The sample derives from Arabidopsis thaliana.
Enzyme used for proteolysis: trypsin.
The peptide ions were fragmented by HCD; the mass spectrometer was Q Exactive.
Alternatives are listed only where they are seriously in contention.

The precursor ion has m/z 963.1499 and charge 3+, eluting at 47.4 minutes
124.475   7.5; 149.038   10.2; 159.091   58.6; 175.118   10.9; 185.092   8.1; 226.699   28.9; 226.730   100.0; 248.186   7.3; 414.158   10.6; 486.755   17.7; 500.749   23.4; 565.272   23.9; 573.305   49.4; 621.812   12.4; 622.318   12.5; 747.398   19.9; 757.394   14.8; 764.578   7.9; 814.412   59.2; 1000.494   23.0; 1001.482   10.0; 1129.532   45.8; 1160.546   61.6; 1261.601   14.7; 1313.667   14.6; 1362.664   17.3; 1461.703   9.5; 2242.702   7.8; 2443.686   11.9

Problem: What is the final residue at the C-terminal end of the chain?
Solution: That is arginine (R).

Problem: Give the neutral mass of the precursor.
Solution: First m/z − 1.00728, then × 3: 2886.428 Da.

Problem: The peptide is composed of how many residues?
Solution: 25 residues long.

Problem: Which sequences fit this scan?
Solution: (tmt)-DLDPSGWELALVTTPSNDISAATER (confidence 99%)

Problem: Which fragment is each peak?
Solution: {"1160.546": "y11", "814.412": "b6", "159.091": "imm(W)", "573.305": "b3", "1129.532": "b8", "1000.494": "b7", "747.398": "y7", "1362.664": "y13", "757.394": "b5", "1261.601": "y12", "1313.667": "b10", "175.118": "y1", "414.158": "internal-PSND", "1001.482": "b7 iso1", "1461.703": "y14", "185.092": "internal-PS"}

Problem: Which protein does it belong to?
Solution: Putative clathrin assembly protein At1g14910 (At1g14910, P94017), residues 421 to 445 (shared; other genes: 4).

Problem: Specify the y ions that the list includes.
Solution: y1, y7, y11, y12, y13 and y14.

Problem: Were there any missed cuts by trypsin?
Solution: Missed sites: 0.

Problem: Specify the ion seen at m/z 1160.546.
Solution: Peak at m/z 1160.546, assigned y11: the last 11 residues (PSNDISAATER), charge 1+.